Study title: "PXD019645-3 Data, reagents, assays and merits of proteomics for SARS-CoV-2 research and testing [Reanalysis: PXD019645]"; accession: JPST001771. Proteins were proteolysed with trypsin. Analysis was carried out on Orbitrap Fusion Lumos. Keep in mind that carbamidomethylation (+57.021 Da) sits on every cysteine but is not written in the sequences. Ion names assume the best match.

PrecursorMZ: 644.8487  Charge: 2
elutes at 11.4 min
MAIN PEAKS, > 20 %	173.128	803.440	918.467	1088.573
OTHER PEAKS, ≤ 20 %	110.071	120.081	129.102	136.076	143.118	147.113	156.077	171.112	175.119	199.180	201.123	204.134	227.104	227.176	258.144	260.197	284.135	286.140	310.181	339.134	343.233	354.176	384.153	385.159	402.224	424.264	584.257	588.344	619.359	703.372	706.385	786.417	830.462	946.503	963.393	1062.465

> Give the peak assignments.
175.119 is y1+ +R, 619.359 is y5+, 706.385 is y6+ +S, 803.440 is y7+ +P, 402.224 is y7++, 918.467 is y8+ +D, 1088.573 is y10+ +GI, 201.123 is b2+ +TV, 258.144 is b3+ +G, 786.417 is y7-NH3+, 173.128 is a2+, 143.118 is int GI-CO, 171.112 is int GI, 286.140 is int GID, 120.081 is Imm-F

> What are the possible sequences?
TVGIDPSPFTVR (very high, 99%)

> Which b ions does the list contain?
b2 and b3.

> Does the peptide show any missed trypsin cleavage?
No, none.

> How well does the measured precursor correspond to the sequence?
The deviation from the calculated m/z of 644.8484 is +0.4 ppm.